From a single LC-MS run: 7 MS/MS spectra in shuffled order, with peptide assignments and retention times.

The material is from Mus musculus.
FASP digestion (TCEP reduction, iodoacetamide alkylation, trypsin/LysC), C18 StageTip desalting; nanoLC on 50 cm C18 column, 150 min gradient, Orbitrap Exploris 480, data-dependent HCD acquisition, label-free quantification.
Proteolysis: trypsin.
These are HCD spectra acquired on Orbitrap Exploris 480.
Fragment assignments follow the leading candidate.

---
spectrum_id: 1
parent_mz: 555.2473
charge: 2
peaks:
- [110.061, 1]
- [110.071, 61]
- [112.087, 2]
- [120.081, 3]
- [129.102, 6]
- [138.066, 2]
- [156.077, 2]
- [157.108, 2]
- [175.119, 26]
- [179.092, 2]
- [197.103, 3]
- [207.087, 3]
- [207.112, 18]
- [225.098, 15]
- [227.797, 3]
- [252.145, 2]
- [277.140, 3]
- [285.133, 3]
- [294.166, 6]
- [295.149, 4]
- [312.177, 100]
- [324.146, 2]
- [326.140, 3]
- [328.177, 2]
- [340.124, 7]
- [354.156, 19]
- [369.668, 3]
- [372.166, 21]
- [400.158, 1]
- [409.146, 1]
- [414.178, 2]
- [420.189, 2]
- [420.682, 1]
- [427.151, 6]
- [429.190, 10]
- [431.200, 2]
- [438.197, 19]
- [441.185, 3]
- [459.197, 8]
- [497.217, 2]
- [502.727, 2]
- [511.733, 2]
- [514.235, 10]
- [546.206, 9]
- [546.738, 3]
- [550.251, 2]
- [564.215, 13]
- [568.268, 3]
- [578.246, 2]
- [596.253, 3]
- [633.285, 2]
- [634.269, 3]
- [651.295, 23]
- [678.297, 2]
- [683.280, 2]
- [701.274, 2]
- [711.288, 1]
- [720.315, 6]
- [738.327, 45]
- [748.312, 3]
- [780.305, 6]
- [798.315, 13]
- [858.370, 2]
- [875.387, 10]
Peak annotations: 175.119 is y1, 312.177 is y2, 514.235 is y4, 651.295 is y5, 738.327 is y6, 369.668 is y6^2+, 875.387 is y7, 438.197 is y7^2+, 511.733 is y8^2+, 372.166 is b3, 459.197 is b4, 596.253 is b5, 798.315 is b7, 157.108 is y1-H2O, 294.166 is y2-H2O, 295.149 is y2-NH3, 633.285 is y5-H2O, 634.269 is y5-NH3, 720.315 is y6-H2O, 429.190 is y7-H2O^2+, 502.727 is y8-H2O^2+, 354.156 is b3-H2O, 441.185 is b4-H2O, 578.246 is b5-H2O, 780.305 is b7-H2O, 207.112 is a2, 431.200 is a4, 546.738 is precursor-NH3^2+, 197.103 is int(HS-CO), 207.087 is int(HS-H2O), 225.098 is int(HS), 285.133 is int(FH), 340.124 is int(HSD), 110.071 is Imm-H, 112.087 is Imm-R-NH3, 120.081 is Imm-F
Potential peptides: {"SFHSHSDHR": 0.99}
Recorded at 34.5 min

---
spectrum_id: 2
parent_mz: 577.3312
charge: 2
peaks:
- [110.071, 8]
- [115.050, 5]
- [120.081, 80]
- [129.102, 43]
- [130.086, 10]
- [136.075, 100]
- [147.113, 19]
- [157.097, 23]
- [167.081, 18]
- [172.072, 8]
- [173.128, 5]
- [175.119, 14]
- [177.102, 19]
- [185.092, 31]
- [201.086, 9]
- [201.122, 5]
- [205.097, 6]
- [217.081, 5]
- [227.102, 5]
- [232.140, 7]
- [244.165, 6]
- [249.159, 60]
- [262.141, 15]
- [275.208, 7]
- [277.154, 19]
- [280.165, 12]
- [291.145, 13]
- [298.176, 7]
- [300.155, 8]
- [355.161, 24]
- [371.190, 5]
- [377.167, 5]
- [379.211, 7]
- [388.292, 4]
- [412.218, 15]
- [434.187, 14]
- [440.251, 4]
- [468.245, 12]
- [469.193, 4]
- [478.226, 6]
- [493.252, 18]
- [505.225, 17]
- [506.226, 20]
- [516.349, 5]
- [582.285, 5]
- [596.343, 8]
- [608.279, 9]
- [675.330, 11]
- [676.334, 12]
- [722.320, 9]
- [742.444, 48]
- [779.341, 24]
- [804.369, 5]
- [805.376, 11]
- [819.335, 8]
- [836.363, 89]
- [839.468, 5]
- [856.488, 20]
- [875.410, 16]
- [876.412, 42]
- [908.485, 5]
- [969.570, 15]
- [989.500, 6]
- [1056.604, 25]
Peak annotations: 147.113 is y1, 275.208 is y2, 388.292 is y3, 516.349 is y4, 742.444 is y6, 856.488 is y7, 969.570 is y8, 1056.604 is y9, 185.092 is b2, 298.176 is b3, 412.218 is b4, 129.102 is y1-H2O, 130.086 is y1-NH3, 839.468 is y7-NH3, 167.081 is b2-H2O, 280.165 is b3-H2O, 157.097 is a2, 355.161 is int(PEQ), 371.190 is int(EQL), 468.245 is int(PEQL), 596.343 is int(PEQLK)
Potential peptides: {"PSLNPEQLKK": 0.99}
Recorded at 60.3 min

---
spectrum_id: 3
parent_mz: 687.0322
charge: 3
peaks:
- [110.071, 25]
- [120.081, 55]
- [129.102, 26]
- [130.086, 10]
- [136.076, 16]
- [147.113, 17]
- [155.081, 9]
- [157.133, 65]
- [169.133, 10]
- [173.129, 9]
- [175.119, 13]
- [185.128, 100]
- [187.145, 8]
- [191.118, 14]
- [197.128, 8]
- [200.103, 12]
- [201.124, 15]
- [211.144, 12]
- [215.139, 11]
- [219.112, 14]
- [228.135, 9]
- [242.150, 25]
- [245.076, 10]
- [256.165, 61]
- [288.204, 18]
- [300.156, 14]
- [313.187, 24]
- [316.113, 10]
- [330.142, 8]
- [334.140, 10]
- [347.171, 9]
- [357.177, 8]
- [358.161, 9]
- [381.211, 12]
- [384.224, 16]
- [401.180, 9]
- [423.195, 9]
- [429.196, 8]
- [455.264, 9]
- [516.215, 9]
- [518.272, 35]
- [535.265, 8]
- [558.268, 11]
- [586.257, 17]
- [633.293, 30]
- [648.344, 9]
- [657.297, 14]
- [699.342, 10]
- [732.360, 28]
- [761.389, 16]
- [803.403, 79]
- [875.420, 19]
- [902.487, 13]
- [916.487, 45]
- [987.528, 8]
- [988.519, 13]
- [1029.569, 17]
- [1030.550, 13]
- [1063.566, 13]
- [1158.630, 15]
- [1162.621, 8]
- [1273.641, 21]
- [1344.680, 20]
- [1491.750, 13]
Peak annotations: 147.113 is y1, 381.211 is y3, 518.272 is y4, 633.293 is y5, 732.360 is y6, 803.403 is y7, 916.487 is y8, 1029.569 is y9, 1273.641 is y11, 1344.680 is y12, 1491.750 is y13, 185.128 is b2, 256.165 is b3, 129.102 is y1-H2O, 130.086 is y1-NH3, 201.124 is y2-NH3, 157.133 is a2, 191.118 is int(AF-CO), 200.103 is int(QA), 219.112 is int(AF), 242.150 is int(LQ), 245.076 is int(DQ[Deamidated]), 313.187 is int(ALQ), 316.113 is int(ADQ[Deamidated]), 334.140 is int(FAD), 347.171 is int(QAF), 358.161 is int(DQ[Deamidated]L), 384.224 is int(AALQ), 423.195 is int(AVDH), 429.196 is int(ADQ[Deamidated]L), 110.071 is Imm-H, 120.081 is Imm-F, 136.076 is Imm-Y
Potential peptides: {"IAALQAFADQ[Deamidated]LIAVDHYAK": 0.98}
Recorded at 129.0 min

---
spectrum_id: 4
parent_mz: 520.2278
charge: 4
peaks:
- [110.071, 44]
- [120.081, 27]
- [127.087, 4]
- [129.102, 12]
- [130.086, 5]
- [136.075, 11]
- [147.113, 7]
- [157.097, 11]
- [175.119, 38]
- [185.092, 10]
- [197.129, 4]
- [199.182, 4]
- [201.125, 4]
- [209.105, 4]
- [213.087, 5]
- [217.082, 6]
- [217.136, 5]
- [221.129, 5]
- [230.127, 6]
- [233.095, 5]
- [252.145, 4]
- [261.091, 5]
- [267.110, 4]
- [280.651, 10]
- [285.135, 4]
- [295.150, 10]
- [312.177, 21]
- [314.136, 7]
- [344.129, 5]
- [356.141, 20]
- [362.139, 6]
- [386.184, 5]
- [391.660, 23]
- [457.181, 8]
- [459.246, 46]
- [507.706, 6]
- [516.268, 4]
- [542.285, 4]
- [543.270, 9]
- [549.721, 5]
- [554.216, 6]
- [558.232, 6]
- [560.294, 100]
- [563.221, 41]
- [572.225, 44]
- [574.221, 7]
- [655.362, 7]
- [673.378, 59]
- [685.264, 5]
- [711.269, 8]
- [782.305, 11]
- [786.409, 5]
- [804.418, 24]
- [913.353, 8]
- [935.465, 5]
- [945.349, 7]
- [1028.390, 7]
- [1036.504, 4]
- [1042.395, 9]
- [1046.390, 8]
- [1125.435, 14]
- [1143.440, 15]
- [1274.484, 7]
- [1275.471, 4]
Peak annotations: 175.119 is y1, 312.177 is y2, 459.246 is y3, 230.127 is y3^2+, 560.294 is y4, 280.651 is y4^2+, 673.378 is y5, 804.418 is y6, 935.465 is y7, 1036.504 is y8, 185.092 is b2, 314.136 is b3, 574.221 is b5, 711.269 is b6, 356.141 is b6^2+, 391.660 is b7^2+, 913.353 is b8, 457.181 is b8^2+, 1042.395 is b9, 1143.440 is b10, 572.225 is b10^2+, 1274.484 is b11, 295.150 is y2-NH3, 542.285 is y4-H2O, 543.270 is y4-NH3, 655.362 is y5-H2O, 786.409 is y6-H2O, 1125.435 is b10-H2O, 563.221 is b10-H2O^2+, 157.097 is a2, 209.105 is int(HA), 217.082 is int(SQ[Deamidated]), 233.095 is int(TM), 261.091 is int(Q[Deamidated]M), 267.110 is int(EH), 285.135 is int(FH), 344.129 is int(MET-H2O), 362.139 is int(MET), 386.184 is int(TFH), 110.071 is Imm-H, 120.081 is Imm-F
Potential peptides: {"PSQ[Deamidated]MEHAMETMMLTFHR": 0.98}
Recorded at 115.3 min

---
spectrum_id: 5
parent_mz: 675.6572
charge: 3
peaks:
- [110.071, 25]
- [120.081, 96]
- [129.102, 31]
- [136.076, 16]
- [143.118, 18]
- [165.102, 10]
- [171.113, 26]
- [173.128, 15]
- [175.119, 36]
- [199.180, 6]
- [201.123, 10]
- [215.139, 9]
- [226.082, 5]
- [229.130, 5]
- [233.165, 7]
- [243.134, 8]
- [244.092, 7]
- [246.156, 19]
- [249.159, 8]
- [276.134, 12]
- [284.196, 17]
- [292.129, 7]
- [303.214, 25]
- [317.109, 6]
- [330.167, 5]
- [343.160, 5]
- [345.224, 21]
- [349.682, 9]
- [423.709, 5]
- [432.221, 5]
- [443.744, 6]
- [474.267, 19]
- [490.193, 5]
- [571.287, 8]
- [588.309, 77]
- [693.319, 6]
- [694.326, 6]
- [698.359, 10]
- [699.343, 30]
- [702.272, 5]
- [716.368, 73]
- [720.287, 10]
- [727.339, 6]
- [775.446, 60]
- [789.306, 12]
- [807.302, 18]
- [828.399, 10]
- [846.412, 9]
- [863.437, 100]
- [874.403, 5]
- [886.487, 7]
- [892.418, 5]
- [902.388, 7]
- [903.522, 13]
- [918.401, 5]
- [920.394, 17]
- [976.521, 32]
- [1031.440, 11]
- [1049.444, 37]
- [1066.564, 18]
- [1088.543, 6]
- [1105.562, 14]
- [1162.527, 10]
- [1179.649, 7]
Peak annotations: 175.119 is y1, 246.156 is y2, 345.224 is y3, 474.267 is y4, 588.309 is y5, 716.368 is y6, 863.437 is y7, 432.221 is y7^2+, 976.521 is y8, 1105.562 is y9, 490.193 is b4, 720.287 is b6, 920.394 is b8, 1049.444 is b9, 1162.527 is b10, 229.130 is y2-NH3, 571.287 is y5-NH3, 698.359 is y6-H2O, 699.343 is y6-NH3, 349.682 is y6-H2O^2+, 846.412 is y7-NH3, 423.709 is y7-NH3^2+, 1088.543 is y9-NH3, 874.403 is y15-H2O^2+, 702.272 is b6-H2O, 789.306 is b7-H2O, 902.388 is b8-H2O, 1031.440 is b9-H2O, 143.118 is int(VA-CO), 171.113 is int(VA), 173.128 is int(SL-CO), 201.123 is int(SL), 215.139 is int(LE-CO), 226.082 is int(NE-H2O), 243.134 is int(LE), 244.092 is int(NE), 276.134 is int(FQ), 330.167 is int(ESL), 343.160 is int(NEV), 120.081 is Imm-F
Potential peptides: {"MKDDTESLEIFQNEVAR": 0.98}
Recorded at 95.9 min

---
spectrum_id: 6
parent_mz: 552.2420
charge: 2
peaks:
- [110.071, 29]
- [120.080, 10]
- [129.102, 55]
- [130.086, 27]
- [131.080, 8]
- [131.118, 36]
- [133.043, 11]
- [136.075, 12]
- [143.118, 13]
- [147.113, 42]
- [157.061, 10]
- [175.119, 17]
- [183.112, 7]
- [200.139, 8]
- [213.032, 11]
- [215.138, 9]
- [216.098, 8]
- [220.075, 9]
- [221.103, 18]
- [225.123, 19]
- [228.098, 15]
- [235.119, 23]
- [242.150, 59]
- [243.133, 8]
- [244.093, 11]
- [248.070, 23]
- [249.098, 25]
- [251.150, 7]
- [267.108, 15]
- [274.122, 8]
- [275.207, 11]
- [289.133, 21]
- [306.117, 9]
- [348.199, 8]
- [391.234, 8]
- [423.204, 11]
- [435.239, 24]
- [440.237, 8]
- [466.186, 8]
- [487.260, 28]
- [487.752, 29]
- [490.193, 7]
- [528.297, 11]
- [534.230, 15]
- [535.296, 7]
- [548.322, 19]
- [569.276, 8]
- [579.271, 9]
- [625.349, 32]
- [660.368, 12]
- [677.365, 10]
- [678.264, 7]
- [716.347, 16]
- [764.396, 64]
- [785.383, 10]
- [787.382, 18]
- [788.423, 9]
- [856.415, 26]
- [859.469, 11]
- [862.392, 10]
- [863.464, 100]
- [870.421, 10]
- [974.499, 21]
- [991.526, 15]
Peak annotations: 147.113 is y1, 391.234 is y3, 528.297 is y4, 625.349 is y5, 785.383 is y6, 856.415 is y7, 248.070 is b2, 129.102 is y1-H2O, 130.086 is y1-NH3, 220.075 is a2, 110.071 is Imm-H, 133.043 is Imm-C(cam)
Potential peptides: {"SC[Carbamidomethyl]AC[Carbamidomethyl]PHLMK": 0.99}
Recorded at 52.7 min

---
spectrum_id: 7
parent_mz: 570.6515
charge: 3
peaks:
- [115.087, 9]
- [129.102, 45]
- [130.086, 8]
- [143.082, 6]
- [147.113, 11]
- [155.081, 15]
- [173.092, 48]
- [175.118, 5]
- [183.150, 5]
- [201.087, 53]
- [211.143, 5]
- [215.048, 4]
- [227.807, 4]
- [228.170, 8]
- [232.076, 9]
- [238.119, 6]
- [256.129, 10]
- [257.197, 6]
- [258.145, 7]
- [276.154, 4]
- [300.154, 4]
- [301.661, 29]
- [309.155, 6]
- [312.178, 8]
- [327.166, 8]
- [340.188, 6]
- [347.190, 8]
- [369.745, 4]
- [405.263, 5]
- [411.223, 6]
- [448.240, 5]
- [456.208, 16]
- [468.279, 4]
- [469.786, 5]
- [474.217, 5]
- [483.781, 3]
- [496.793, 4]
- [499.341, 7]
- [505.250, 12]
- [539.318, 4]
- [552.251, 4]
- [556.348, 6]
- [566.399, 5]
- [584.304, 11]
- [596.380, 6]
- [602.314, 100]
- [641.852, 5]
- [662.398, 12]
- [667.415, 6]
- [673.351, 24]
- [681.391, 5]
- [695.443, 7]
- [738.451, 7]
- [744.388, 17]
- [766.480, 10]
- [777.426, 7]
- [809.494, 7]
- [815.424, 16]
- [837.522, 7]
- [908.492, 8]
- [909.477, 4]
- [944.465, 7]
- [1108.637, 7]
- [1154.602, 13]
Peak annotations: 147.113 is y1, 276.154 is y2, 347.190 is y3, 448.240 is y4, 602.314 is y6, 301.661 is y6^2+, 673.351 is y7, 744.388 is y8, 815.424 is y9, 944.465 is y10, 1154.602 is y12, 641.852 is y13^2+, 201.087 is b2, 300.154 is b3, 556.348 is b5, 766.480 is b7, 483.781 is b9^2+, 1108.637 is b11, 129.102 is y1-H2O, 130.086 is y1-NH3, 258.145 is y2-H2O, 584.304 is y6-H2O, 411.223 is b4-NH3, 539.318 is b5-NH3, 173.092 is a2, 115.087 is int(AA-CO), 143.082 is int(AA), 155.081 is int(PG), 183.150 is int(PL-CO), 211.143 is int(PL), 228.170 is int(VK), 238.119 is int(PGT-H2O), 256.129 is int(PGT), 257.197 is int(KK), 327.166 is int(APGT), 340.188 is int(PLE), 456.208 is int(PGTAE), 468.279 is int(KPLE)
Potential peptides: {"AEVKKPLEAAAPGTAEK": 0.99}
Recorded at 48.1 min